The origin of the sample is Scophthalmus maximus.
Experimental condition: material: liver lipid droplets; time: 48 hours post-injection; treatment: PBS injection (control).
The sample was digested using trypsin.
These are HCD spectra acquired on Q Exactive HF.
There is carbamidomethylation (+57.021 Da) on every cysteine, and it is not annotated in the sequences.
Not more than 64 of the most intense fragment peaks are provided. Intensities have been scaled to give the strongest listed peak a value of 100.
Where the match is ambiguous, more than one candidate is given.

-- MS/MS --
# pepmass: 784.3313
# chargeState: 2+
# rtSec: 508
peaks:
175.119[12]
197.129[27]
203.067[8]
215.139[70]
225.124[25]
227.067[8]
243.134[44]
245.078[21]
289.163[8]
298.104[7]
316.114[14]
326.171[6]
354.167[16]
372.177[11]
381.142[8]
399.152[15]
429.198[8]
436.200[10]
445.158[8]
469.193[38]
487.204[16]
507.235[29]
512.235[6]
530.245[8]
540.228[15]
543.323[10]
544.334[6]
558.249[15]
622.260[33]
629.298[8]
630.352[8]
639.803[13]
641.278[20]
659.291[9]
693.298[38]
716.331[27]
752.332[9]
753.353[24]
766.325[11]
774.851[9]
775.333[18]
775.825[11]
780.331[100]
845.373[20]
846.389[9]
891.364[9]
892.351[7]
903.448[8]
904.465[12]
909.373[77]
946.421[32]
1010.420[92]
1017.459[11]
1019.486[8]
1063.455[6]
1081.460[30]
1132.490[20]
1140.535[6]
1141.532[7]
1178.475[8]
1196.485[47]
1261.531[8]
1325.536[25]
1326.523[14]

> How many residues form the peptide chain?
The peptide is 14 residues long.

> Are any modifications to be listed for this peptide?
Yes, the peptide is modified: oxidation on M12.

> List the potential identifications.
ELEDATESADAM[Oxidation]NR [0.99]

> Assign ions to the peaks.
  175.12 y1
  215.14 a2
  225.12 b2-H2O
  227.07 internal ED-H2O
  243.13 b2
  245.08 internal ED
  289.16 y2
  298.10 internal EDA-H2O
  316.11 internal EDA
  354.17 b3-H2O
  372.18 b3
  429.20 internal LEDA
  436.20 y3
  469.19 b4-H2O
  487.20 b4
  507.24 y4
  540.23 b5-H2O
  622.26 y5
  629.30 y6-CH4SO
  641.28 b6-H2O
  659.29 b6
  693.30 y6
  716.33 y7-CH4SO
  752.33 parent-CH4SO++
  775.33 parent-H2O++
  775.83 parent-NH3++
  780.33 y7
  845.37 y8-CH4SO
  891.36 y8-H2O
  892.35 y8-NH3
  909.37 y8
  946.42 y9-CH4SO
  1010.42 y9
  1017.46 y10-CH4SO
  1063.46 y10-H2O
  1081.46 y10
  1132.49 y11-CH4SO
  1178.48 y11-H2O
  1196.49 y11
  1261.53 y12-CH4SO
  1325.54 y12

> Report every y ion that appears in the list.
y1, y2, y3, y4, y5, y6, y7, y8, y9, y10, y11 and y12.

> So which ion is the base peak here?
m/z 780.331 is assigned as y7, that is, the last 7 residues (SADAMNR), charge 1+.

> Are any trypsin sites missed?
None present.